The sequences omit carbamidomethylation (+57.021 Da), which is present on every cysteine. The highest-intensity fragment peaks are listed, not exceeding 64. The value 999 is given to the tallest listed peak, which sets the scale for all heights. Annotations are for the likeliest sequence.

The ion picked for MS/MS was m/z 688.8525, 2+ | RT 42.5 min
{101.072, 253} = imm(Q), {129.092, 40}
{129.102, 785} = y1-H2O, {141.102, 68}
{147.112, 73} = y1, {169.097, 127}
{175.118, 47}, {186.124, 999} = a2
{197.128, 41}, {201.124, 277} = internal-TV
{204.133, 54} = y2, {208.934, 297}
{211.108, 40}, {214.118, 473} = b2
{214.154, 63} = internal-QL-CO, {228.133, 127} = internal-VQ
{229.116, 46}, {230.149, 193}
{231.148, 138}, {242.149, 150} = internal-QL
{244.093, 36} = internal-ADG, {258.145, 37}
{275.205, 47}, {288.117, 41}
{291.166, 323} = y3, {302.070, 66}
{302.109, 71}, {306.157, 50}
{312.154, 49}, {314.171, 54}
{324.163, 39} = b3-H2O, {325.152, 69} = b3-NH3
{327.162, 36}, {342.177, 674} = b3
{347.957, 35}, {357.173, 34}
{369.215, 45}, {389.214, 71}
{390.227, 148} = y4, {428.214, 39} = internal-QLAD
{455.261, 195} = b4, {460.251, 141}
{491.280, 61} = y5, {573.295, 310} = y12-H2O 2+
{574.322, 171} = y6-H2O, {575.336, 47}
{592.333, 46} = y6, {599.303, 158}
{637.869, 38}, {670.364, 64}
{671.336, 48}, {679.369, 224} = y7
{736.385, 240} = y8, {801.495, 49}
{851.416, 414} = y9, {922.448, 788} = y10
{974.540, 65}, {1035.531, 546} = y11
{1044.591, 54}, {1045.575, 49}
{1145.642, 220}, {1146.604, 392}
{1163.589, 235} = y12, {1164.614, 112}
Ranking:
#1 NVQLADGSTTVSGK (99%)
Formula: C56H97N17O23; Monoisotopic mass: 1375.6943 Da; Mass error: -2.8 ppm; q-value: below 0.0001; Neutral mass: 1375.690 Da; Order taken from the database: N1-V2

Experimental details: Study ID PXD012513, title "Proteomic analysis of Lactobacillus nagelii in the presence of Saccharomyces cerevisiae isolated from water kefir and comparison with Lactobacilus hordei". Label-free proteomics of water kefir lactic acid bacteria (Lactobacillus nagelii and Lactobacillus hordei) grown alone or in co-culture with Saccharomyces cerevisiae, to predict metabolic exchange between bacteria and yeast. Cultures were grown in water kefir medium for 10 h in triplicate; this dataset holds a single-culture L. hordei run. Cultures TCA-precipitated, acetone washed, urea lysis with glass-bead disruption, DTT reduction, chloroacetamide alkylation, trypsin digestion, C18 desalting; nanoLC C18 120 min gradient on Q Exactive HF, data-dependent HCD, label-free. The sample: organism: Liquorilactobacillus hordei; strain: TMW 1.1822; material: whole culture cells; treatment: none (single culture); time: 10 hour; medium: water kefir medium. Digest: trypsin. Which instrument and fragmentation? Q Exactive HF and HCD.